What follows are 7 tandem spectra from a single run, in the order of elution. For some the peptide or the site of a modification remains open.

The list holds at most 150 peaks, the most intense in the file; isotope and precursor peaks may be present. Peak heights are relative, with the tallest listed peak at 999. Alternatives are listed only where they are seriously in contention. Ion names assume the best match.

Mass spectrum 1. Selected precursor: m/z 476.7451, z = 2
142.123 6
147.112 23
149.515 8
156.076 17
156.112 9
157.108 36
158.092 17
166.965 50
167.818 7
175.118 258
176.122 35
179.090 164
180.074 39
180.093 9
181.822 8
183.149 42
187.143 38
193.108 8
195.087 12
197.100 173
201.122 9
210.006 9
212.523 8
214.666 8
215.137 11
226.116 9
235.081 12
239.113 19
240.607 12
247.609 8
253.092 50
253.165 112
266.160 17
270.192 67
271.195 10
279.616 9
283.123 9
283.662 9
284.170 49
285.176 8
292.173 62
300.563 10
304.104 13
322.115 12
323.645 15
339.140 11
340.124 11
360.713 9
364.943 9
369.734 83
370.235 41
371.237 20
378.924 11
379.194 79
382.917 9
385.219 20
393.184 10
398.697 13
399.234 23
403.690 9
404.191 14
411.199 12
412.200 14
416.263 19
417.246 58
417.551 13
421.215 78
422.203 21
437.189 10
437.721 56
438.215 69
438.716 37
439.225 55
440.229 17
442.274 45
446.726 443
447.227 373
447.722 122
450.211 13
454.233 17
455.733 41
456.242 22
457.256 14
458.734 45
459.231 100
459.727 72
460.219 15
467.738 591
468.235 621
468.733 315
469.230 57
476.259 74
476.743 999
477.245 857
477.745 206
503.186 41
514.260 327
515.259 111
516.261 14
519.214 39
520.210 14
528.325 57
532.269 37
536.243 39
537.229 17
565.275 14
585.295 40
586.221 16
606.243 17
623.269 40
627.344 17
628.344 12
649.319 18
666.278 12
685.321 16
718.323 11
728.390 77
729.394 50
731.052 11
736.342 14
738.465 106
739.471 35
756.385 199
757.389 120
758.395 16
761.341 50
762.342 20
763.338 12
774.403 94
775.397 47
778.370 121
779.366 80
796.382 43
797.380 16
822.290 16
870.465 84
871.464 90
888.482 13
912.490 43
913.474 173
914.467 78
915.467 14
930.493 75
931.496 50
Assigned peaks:
y1	175.12
y3	417.25
y4	532.27
b2	270.19
b3	421.22
b4	536.24
b5	649.32
b6	778.37
y1-H2O	157.11
y1-NH3	158.09
y3-H2O	399.23
y4-H2O	514.26
y6-H2O++	411.20
b2-NH3	253.17
b3-NH3	404.19
b4-NH3	519.21
b6-NH3	761.34
prec-H2O++	467.74
prec-NH3++	468.24
prec++	476.74
y1 isotope	176.12
b2 isotope	271.20
prec-NH3++ isotope	468.73
prec-NH3++ 2nd isotope	469.23
prec++ isotope	477.25
prec++ 2nd isotope	477.75
y4-H2O isotope	515.26
y4-H2O 2nd isotope	516.26
b6-NH3 isotope	762.34
Rank 1: LREDLER with a sodium ion in place of a proton (+21.982 Da) (unlocalised) [90%]

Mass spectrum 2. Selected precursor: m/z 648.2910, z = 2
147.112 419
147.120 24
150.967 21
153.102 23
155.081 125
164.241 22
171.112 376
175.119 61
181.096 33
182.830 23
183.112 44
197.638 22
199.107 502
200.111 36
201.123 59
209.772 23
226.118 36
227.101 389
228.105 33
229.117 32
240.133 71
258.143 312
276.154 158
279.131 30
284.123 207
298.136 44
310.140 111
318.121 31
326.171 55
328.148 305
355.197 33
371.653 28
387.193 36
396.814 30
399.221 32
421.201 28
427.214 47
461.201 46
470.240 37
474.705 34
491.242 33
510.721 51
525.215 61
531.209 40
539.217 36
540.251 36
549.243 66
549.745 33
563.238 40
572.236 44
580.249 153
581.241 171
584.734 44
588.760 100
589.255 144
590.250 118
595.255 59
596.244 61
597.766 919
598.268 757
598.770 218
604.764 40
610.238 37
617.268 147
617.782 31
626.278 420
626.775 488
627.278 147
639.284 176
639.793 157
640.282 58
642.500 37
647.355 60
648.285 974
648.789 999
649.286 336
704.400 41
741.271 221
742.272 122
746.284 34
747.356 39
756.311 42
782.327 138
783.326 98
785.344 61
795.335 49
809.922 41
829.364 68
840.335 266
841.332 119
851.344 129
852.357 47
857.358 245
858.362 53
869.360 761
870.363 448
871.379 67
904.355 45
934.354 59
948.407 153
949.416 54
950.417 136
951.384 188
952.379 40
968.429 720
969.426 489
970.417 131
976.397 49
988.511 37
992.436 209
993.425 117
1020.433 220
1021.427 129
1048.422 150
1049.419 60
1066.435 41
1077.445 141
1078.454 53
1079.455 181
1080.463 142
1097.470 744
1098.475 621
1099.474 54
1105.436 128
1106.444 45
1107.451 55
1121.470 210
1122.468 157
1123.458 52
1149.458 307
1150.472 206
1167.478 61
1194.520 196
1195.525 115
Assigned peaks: -
Rank 1: no peptide assigned

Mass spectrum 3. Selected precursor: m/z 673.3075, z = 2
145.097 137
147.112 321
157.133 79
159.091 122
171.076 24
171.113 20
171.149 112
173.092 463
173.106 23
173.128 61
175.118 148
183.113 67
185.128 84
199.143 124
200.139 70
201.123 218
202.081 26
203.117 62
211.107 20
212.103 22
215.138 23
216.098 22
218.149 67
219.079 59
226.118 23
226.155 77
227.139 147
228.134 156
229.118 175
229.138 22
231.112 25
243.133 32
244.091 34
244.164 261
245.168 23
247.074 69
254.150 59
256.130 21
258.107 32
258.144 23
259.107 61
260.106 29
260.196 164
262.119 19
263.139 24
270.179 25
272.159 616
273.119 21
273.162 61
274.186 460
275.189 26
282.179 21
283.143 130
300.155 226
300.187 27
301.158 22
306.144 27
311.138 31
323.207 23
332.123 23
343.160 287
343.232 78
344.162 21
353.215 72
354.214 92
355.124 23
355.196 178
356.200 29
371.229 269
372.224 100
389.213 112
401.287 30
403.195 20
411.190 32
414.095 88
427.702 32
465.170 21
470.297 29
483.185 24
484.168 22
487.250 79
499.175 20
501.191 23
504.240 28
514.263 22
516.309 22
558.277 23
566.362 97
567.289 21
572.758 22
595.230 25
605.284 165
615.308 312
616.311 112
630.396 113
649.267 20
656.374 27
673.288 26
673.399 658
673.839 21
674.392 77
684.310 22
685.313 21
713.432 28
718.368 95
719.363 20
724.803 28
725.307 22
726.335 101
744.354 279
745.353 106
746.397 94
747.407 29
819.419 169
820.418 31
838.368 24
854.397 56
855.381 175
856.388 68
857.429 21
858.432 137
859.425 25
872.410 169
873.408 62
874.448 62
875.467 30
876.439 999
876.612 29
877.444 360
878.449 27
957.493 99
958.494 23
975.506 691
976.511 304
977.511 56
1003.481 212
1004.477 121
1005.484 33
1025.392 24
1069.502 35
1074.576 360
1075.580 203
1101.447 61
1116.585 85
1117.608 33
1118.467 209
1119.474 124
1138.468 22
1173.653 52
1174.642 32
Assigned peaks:
y1	147.11
y2	244.16
y3	372.22
y4	487.25
y6	615.31
y7	744.35
y8	872.41
y10	1118.47
b2	228.13
b3	343.16
y2-H2O	226.16
y2-NH3	227.14
y3-H2O	354.21
y3-NH3	355.20
y7-H2O	726.34
y8-H2O	854.40
y8-NH3	855.38
y8-H2O++	427.70
y10-NH3	1101.45
a2	200.14
int. GAD	244.09
int. EGA	258.11
b2 isotope	229.14
y2 isotope	245.17
b3 isotope	344.16
y3-NH3 isotope	356.20
y6 isotope	616.31
y7 isotope	745.35
y8-NH3 isotope	856.39
y8 isotope	873.41
y10 isotope	1119.47
Rank 1: (carb)-ALDMQEGADQPK [85%]
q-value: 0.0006
Source protein: 6-phosphofructo-2-kinase/fructose-2,6-bisphosphatase 2 (Pfkfb2, Q9JJH5)

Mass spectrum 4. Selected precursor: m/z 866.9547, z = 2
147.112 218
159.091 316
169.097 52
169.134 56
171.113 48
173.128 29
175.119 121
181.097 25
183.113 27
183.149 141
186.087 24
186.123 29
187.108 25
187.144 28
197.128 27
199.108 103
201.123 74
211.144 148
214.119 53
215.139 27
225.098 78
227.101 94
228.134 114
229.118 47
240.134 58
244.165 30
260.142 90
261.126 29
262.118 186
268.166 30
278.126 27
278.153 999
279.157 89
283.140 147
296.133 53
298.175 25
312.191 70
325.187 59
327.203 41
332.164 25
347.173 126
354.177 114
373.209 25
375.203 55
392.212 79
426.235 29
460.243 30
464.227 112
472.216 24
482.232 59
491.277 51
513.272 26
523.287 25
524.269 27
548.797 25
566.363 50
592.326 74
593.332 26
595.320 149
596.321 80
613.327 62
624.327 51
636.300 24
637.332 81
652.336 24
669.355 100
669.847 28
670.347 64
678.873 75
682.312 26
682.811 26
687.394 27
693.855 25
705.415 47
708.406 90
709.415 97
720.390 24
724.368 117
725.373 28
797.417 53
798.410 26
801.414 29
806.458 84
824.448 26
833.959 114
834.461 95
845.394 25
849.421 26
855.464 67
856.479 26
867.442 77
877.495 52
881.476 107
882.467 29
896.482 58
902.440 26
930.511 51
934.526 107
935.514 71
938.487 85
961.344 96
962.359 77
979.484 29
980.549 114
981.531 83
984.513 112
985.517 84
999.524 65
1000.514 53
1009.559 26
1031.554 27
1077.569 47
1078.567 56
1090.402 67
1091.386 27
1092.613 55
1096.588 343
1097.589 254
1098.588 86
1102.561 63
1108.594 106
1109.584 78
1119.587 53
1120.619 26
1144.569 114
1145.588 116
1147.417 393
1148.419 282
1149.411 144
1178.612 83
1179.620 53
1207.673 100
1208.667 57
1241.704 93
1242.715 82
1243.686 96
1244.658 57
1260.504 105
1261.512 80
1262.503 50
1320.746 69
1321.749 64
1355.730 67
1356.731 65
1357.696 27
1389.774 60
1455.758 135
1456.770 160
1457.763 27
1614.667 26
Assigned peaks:
y1	147.11
y3	373.21
y4	460.24
y9	999.52
y10	1096.59
y10++	548.80
y12	1357.70
b2	262.12
b3	375.20
y9-H2O	981.53
y10-H2O	1078.57
y11-H2O++	613.33
y12-H2O++	670.35
b4-NH3	472.22
y10 isotope	1097.59
y10 2nd isotope	1098.59
Rank 1: FNLNFPPSEIISPEK at M+1 [65%]

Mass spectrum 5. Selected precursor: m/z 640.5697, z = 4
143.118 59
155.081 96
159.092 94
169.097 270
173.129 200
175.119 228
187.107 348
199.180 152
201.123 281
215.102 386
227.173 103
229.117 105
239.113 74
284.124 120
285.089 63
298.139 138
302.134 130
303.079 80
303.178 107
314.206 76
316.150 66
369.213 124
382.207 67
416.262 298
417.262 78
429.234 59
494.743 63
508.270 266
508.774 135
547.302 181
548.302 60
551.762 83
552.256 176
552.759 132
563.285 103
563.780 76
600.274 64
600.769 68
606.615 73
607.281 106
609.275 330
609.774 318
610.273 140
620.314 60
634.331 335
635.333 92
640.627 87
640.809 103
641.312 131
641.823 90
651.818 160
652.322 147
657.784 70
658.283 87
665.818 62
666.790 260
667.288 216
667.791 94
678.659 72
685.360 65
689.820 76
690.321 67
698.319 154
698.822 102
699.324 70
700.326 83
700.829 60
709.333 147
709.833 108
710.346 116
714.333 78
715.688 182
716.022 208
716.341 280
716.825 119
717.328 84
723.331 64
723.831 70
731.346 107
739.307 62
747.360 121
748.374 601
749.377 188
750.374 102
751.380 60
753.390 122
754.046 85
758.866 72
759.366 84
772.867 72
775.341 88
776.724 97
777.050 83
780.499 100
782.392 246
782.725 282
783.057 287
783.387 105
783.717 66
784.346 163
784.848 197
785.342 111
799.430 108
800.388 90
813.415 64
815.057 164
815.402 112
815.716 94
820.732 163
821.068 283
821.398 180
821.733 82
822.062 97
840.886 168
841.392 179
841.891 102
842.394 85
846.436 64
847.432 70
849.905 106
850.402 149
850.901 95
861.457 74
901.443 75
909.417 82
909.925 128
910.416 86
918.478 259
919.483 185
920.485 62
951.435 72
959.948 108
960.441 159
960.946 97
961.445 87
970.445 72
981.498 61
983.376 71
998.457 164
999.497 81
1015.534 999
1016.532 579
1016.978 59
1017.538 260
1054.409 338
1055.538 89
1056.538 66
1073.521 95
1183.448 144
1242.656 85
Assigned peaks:
y1	175.12
y2	303.18
y3	416.26
y4	547.30
y5	634.33
y6	748.37
y7	861.46
y8	918.48
y9	1015.53
y9++	508.27
y11	1242.66
y12++	698.32
y14++	784.35
y15++	840.89
y16++	909.42
y16+++	606.62
y17++	959.95
y19+++	715.69
y20+++	753.39
y21+++	782.39
y22+++	820.73
b2	215.10
b3	302.13
b14++	772.87
b16++	849.91
y6-NH3	731.35
y8-NH3	901.44
y14-H2O++	775.34
b3-H2O	284.12
b19-NH3++	998.46
a2	187.11
int. PG	155.08
int. SI-CO	173.13
int. IL-CO	199.18
int. SI	201.12
int. IL	227.17
int. TH	239.11
int. DSI-H2O	298.14
int. SIL	314.21
int. DSI	316.15
int. NLPG	382.21
int. DSIL	429.23
y3 isotope	417.26
y9++ isotope	508.77
y4 isotope	548.30
y5 isotope	635.33
y12++ isotope	698.82
y12++ 2nd isotope	699.32
y19+++ isotope	716.02
y6 isotope	749.38
y6 2nd isotope	750.37
y6 3rd isotope	751.38
y21+++ isotope	782.73
y21+++ 2nd isotope	783.06
y21+++ 3rd isotope	783.39
y14++ isotope	784.85
y22+++ isotope	821.07
y22+++ 2nd isotope	821.40
y22+++ 3rd isotope	821.73
y15++ isotope	841.39
y15++ 2nd isotope	841.89
y15++ 3rd isotope	842.39
b16++ isotope	850.40
b16++ 2nd isotope	850.90
y16++ isotope	909.93
y8 isotope	919.48
y8 2nd isotope	920.49
y17++ isotope	960.44
y17++ 2nd isotope	960.95
y17++ 3rd isotope	961.45
y9 isotope	1016.53
y9 2nd isotope	1017.54
Rank 1: VDSILLTHIGDDNLPGINSMLQR with a calcium ion in place of two protons (+37.947 Da); the site is not settled [90%]
Source protein: Microtubule-associated protein 1B (Map1b, P15205)

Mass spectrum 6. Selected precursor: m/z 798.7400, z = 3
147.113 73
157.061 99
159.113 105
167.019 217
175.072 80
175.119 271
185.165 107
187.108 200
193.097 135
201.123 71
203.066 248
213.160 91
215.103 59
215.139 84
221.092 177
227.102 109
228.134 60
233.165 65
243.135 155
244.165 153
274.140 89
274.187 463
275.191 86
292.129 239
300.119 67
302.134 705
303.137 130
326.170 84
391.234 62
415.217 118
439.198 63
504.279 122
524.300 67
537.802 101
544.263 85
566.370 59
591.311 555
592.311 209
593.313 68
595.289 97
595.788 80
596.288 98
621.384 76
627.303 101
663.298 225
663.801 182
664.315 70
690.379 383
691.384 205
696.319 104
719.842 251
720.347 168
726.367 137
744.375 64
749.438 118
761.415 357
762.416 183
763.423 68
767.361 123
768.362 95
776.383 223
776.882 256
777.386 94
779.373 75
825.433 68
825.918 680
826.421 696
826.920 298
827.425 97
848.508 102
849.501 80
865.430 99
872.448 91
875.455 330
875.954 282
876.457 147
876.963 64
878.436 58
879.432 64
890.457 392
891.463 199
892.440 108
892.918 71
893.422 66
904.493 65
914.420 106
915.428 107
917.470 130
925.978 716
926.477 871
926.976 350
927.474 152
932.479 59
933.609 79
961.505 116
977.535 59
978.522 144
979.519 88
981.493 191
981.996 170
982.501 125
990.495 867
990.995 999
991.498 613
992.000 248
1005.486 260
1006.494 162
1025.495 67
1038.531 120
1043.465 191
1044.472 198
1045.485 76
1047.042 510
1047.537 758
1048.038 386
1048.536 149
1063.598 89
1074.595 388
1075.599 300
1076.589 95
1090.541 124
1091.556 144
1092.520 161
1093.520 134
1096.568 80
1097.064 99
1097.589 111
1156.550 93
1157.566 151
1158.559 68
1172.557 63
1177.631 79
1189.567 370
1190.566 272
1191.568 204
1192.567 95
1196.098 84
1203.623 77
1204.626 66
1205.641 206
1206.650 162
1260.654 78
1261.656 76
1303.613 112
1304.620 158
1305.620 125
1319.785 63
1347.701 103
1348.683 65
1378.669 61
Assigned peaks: -
Rank 1: unknown

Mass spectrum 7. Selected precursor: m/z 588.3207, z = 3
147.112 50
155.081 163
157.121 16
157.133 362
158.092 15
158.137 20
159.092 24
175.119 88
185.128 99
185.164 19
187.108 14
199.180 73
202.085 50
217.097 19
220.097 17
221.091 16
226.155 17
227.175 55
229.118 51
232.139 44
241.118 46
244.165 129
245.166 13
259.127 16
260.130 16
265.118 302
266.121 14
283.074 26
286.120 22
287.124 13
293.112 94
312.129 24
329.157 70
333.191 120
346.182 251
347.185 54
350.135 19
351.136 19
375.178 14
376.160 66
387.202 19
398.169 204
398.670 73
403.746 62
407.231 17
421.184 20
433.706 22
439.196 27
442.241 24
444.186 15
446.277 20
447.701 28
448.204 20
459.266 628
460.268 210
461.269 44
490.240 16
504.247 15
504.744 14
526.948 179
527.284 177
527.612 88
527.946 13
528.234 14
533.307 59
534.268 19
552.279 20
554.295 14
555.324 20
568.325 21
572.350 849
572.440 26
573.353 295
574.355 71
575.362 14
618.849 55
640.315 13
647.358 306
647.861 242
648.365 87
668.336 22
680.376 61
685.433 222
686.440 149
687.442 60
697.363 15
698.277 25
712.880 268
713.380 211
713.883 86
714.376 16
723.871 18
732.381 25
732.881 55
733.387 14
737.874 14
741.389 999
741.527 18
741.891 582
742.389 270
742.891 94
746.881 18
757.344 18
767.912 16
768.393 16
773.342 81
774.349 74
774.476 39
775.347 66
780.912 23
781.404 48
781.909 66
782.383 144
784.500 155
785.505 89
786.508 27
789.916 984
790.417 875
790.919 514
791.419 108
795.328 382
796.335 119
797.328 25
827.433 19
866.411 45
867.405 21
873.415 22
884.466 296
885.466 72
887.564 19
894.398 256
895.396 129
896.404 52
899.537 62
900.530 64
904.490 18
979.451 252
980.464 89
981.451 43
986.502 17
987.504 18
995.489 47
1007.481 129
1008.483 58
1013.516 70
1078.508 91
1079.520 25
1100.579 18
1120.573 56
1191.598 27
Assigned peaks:
y1	175.12
y2	232.14
y3	346.18
y4	459.27
y5	572.35
y6	685.43
y7	784.50
y10++	568.33
y11++	618.85
y12++	647.36
y13++	712.88
y14++	741.39
y15++	789.92
y15+++	526.95
b2	185.13
b10	979.45
b12	1191.60
y1-NH3	158.09
y3-NH3	329.16
y4-NH3	442.24
y5-NH3	555.32
y8-NH3	904.49
y14-H2O++	732.38
y14-NH3++	732.88
y15-H2O++	780.91
y15-NH3++	781.40
a2	157.13
int. PG	155.08
int. IL-CO	199.18
int. IL	227.18
int. PGM	286.12
int. PGMGT	444.19
a2 isotope	158.14
y3 isotope	347.19
y4 isotope	460.27
y4 2nd isotope	461.27
y15+++ isotope	527.28
y5 isotope	573.35
y5 2nd isotope	574.36
y5 3rd isotope	575.36
y12++ isotope	647.86
y12++ 2nd isotope	648.37
y6 isotope	686.44
y6 2nd isotope	687.44
y13++ isotope	713.38
y13++ 2nd isotope	713.88
y14-NH3++ isotope	733.39
y14++ isotope	741.89
y14++ 2nd isotope	742.39
y14++ 3rd isotope	742.89
y15-NH3++ isotope	781.91
y7 isotope	785.51
y7 2nd isotope	786.51
y15++ isotope	790.42
y15++ 2nd isotope	790.92
y15++ 3rd isotope	791.42
Rank 1: ALPGMGTTIDVILINGR with a sodium ion in place of a proton (+21.982 Da) (unlocalised) [90%]

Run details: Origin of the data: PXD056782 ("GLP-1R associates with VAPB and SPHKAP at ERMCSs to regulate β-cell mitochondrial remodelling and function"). Source species: Rattus norvegicus. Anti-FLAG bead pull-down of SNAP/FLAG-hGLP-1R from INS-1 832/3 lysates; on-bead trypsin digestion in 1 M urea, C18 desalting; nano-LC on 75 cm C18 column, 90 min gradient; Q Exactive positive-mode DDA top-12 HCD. Proteolysis: trypsin. Acquired on Q Exactive with HCD.